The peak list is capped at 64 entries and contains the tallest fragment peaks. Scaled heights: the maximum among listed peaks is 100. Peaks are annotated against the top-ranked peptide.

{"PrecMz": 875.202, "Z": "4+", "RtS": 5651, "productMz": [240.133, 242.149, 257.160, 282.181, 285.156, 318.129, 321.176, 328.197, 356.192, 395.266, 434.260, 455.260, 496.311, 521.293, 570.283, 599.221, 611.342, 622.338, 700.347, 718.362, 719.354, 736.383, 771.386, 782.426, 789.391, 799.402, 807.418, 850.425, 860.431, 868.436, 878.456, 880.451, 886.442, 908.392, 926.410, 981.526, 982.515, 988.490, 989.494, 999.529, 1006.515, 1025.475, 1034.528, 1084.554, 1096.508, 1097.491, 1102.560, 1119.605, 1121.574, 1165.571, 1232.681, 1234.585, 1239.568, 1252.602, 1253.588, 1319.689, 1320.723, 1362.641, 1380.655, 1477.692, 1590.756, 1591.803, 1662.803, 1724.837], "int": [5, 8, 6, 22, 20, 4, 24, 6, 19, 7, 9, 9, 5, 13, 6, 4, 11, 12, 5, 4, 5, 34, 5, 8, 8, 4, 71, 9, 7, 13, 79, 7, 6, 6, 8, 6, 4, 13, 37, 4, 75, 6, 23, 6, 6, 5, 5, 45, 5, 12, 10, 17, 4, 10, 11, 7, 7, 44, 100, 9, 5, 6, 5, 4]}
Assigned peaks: 321.176 y3 +SSK, 434.260 y4 +L, 521.293 y5 +S, 622.338 y6 +T, 736.383 y7 +N, 807.418 y8 +A, 878.456 y9 +A, 1006.515 y10 +Q, 1119.605 y11 +L, 1232.681 y12 +L, 285.156 b4, 356.192 b5 +A, 455.260 b6 +V, 570.283 b7 +D, 1034.528 b11, 1165.571 b12 +M, 1252.602 b13 +S, 1380.655 b14 +Q, 1477.692 b15 +P, 719.354 y7-NH3, 989.494 y10-NH3, 1102.560 y11-NH3, 1234.585 b13-H2O, 1362.641 b14-H2O, 257.160 a4, 328.197 a5, 242.149 internal LQ, 282.181 internal PIA, 318.129 internal TDT, 395.266 internal PIAL, 496.311 internal PIALT, 611.342 internal PIALTD
Sequence: AAAAAVDVLHDMSQPIALTDTSSLLQAANTSLSSK (confidence 99%)
Modifications: none
Explained intensity: 79%
Cleavages seen: 19 of 34
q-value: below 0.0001
Organism: Sordaria macrospora
Precursor neutral mass: 3496.779 Da
Stretches of unproven order: V8-D11, I16-S23, S33-K35

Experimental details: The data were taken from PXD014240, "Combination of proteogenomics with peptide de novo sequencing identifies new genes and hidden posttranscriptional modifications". organism=Sordaria macrospora. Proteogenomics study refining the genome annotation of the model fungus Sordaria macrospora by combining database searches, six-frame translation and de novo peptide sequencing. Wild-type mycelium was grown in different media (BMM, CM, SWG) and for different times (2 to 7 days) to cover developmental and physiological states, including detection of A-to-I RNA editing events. The sample: strain: R19027 (wild type); genotype: wild type; genome: PRJNA391581; material: mycelium; time: 7 days; medium: BMM liquid medium; method: trypsin digestion, pH 8. For digestion, trypsin was used.